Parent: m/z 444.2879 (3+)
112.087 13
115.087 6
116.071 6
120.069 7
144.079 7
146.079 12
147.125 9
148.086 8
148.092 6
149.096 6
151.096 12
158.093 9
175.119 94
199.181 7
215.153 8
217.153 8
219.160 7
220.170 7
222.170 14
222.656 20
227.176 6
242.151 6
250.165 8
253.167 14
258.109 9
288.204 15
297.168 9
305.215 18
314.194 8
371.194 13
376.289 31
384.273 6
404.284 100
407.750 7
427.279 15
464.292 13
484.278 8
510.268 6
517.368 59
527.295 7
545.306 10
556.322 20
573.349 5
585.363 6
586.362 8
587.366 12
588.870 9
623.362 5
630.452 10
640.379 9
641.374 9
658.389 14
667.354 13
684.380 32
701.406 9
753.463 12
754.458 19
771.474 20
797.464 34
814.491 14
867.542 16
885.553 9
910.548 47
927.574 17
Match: (tmtpro)-VILQELRR
Estimated probability: 99%
Explained intensity: 64%
Backbone bonds with an ion: 6 of 7
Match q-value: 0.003
Fragment assignments: 175.119 (y1) | 222.656 (y3^2+) | 573.349 (y4) | 701.406 (y5) | 814.491 (y6) | 407.750 (y6^2+) | 927.574 (y7) | 464.292 (y7^2+) | 404.284 (b1) | 517.368 (b2) | 630.452 (b3) | 158.093 (y1-NH3) | 314.194 (y2-NH3) | 427.279 (y3-NH3) | 556.322 (y4-NH3) | 684.380 (y5-NH3) | 797.464 (y6-NH3) | 910.548 (y7-NH3) | 376.289 (a1) | 199.181 (int IL-CO) | 227.176 (int IL) | 242.151 (int LQ) | 258.109 (int QE) | 371.194 (int LQE) | 484.278 (int ILQE) | 527.295 (int QELR) | 112.087 (Imm-R-NH3) | 305.215 (tag ion)

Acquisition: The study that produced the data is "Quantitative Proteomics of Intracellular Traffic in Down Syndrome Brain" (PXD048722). Material from Mus musculus was analysed. The sample: strain: Ts65Dn x B6C3F1 offspring; material: cerebral cortex synaptic fraction; extract: Triton-insoluble synaptic fraction. Protein cleavage by trypsin. The peptides were measured on Orbitrap Fusion.